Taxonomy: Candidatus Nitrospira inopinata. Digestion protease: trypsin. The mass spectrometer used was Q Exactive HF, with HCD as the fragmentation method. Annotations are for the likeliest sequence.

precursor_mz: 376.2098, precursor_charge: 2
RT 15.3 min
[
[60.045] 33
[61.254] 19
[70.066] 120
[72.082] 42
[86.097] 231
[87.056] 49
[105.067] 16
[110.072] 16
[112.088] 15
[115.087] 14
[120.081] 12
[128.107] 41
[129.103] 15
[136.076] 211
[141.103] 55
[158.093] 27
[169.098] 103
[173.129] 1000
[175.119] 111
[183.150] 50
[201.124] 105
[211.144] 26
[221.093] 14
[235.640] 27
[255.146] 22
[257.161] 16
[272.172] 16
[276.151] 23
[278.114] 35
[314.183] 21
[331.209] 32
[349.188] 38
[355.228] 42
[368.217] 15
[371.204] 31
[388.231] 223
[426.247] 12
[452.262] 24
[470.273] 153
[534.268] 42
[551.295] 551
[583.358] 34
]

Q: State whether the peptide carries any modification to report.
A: Modifications to report: none.

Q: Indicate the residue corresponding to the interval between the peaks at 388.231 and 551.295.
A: Gap of 163.064 observed, consistent with residue mass 163.063 for tyrosine (Y).

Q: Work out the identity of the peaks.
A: 175.119 y1; 331.209 y3; 388.231 y4; 551.295 y5; 276.151 y5^2+; 201.124 b2; 158.093 y1-17; 257.161 y2-17; 314.183 y3-17; 371.204 y4-17; 534.268 y5-17; 60.045 a1; 173.129 a2; 221.093 YG internal; 278.114 YGG internal; 72.082 imm. V; 86.097 imm. L/I; 112.088 imm. R-17; 136.076 imm. Y

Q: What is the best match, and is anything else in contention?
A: SIYGGVR 95%

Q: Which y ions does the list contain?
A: y1, y3, y4 and y5.

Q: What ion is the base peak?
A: m/z 173.129 is assigned as a2, that is, the first 2 residues (SI), charge 1+, minus CO.

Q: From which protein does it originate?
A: Putative Vitamin B12 transporter BtuB (NITINOP_2550, A0A0S4L0I7), residues 667 to 673.